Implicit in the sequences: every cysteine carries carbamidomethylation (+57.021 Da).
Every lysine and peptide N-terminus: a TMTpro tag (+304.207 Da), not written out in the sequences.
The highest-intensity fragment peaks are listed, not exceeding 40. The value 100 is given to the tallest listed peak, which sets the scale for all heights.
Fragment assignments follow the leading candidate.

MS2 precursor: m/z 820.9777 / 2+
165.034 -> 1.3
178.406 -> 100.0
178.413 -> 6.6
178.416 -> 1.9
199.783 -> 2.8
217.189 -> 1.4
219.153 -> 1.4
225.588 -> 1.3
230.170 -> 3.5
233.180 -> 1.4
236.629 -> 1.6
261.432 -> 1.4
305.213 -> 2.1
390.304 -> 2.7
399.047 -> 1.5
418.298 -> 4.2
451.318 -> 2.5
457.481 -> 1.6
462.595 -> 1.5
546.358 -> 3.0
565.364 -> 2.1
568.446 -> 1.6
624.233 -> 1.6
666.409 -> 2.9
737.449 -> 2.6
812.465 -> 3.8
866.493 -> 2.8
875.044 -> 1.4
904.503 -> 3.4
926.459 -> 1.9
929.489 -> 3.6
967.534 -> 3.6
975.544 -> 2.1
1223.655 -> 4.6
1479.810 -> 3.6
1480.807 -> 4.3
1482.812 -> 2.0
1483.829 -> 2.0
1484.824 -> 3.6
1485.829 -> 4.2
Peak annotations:
ion	m/z
y1 +K	451.318
y2 +N	565.364
y3 +T	666.409
y4 +A	737.449
y5 +E	866.493
y6 +T	967.534
y8 +QQ	1223.655
b1 +I	418.298
b2 +Q	546.358
b5 +QTE	904.503
b6 +A	975.544
a1	390.304
precursor-NH3++	812.465
tag ion	305.213
Call: IQQTEATNK
Estimated confidence: near certain
Could also be: -
Modified residues: only the fixed ones
Monoisotopic mass: 1639.9390 Da
Precursor mass error: +1.1 ppm
Residues whose order the peaks leave open: none

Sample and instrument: Sample species: Homo sapiens. Enzyme used for proteolysis: trypsin. Which instrument and fragmentation? Orbitrap Fusion Lumos and HCD.